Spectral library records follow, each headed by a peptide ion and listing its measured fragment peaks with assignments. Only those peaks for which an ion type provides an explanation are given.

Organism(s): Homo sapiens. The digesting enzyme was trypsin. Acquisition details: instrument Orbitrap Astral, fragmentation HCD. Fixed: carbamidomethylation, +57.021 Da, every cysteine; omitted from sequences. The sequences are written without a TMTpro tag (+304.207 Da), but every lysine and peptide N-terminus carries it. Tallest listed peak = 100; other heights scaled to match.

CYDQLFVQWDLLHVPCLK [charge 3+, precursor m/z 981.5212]
110.0711:28 [imm. H], 120.0800:9 [imm. F], 159.0908:8 [imm. W], 305.2149:10 [whole tag], 411.2437:4 [y4++], 430.1716:11 [QWD internal], 451.3178:16 [y1], 465.2476:9 [b1]
529.3079:5 [y6++], 564.4048:14 [y2], 724.4392:17 [y3], 743.3397:28 [b3], 821.4857:100 [y4], 856.9615:8 [y11++], 871.3934:21 [b4], 984.4776:27 [b5]
1057.6067:5 [y6], 1131.5482:17 [b6], 1230.6179:25 [b7], 1358.6702:7 [b8], 1544.7444:7 [b9]
Confidence: very high

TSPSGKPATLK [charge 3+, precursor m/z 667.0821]
270.1429:3 [PAT internal], 305.2143:33 [whole tag], 406.2627:25 [b1], 417.2773:5 [y5++], 451.3202:49 [y1], 465.2981:5 [a2], 493.2962:31 [b2], 564.4048:14 [y2]
583.8514:44 [b6++], 661.0757:5 [precursor-H2O+++], 665.4537:13 [y3], 674.4130:7 [PSGK internal], 677.3788:3 [b4], 718.4241:18 [b9++], 734.3940:7 [b5], 736.4931:14 [y4]
753.9748:26 [y9++], 765.9585:8 [b10-H2O++], 774.9664:17 [b10++], 797.4930:21 [y10++], 815.5344:4 [y5-H2O], 833.5403:100 [y5], 1138.7048:11 [a6], 1166.7159:8 [b6]
1265.8680:3 [y6], 1506.9387:5 [y9]
Confidence: very high

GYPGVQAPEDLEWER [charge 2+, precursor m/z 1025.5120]
175.1180:32 [y1], 362.2343:36 [b1], 382.2059:16 [PGVQ internal], 490.2417:18 [y3], 497.3081:38 [a2], 525.3015:33 [b2], 558.2556:19 [LEWE internal], 602.2535:6 [y4-NH3]
714.3509:16 [y5-H2O], 732.3648:75 [y5], 1144.5286:25 [y9], 1254.5819:19 [y10-H2O], 1272.5813:13 [y10], 1508.6924:8 [y13-NH3], 1525.7195:100 [y13], 1746.8710:7 [b13]
Confidence: very high

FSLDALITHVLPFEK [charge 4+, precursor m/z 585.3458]
110.0705:58 [imm. H], 120.0803:8 [imm. F], 226.1616:15 [y1++], 305.2127:6 [whole tag], 334.1852:6 [ITH-H2O internal], 338.1786:7 [THV internal], 350.2156:13 [HVL internal], 352.1944:6 [ITH internal]
399.2562:7 [ALIT internal], 451.2619:23 [ITHV internal], 451.3170:76 [y1], 452.2858:10 [b1], 539.3170:32 [b2], 562.3486:7 [y2-H2O], 580.3583:54 [y2], 634.3915:7 [b3-H2O]
651.8711:18 [b9++], 652.3689:19 [b9++ isotope], 652.4008:43 [b3], 727.4246:26 [y3], 757.9442:100 [b11++], 767.4265:31 [b4], 820.4417:18 [b5-H2O], 824.4858:20 [y4]
838.4595:6 [b5], 951.5437:24 [b6], 1064.6399:16 [b7], 1165.6786:11 [b8]
Confidence: very high

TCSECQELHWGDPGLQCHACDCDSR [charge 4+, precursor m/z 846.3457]
110.0716:100 [imm. H], 262.1493:49 [y2], 327.1303:10 [GDPG internal], 537.2043:30 [y4], 716.3171:25 [b9-H2O++], 739.7791:44 [y12++], 764.3541:19 [b4-H2O], 788.3049:21 [y13++]
794.2501:15 [y6-H2O], 812.2638:22 [y6], 883.2993:42 [y7], 904.3832:35 [b12++], 981.4174:47 [b14++], 1020.3563:53 [y8], 1070.4550:15 [b6], 1101.9846:22 [b16++]
1163.3522:13 [y9-NH3], 1180.3827:40 [y9], 1199.4943:44 [b7]
Confidence: very high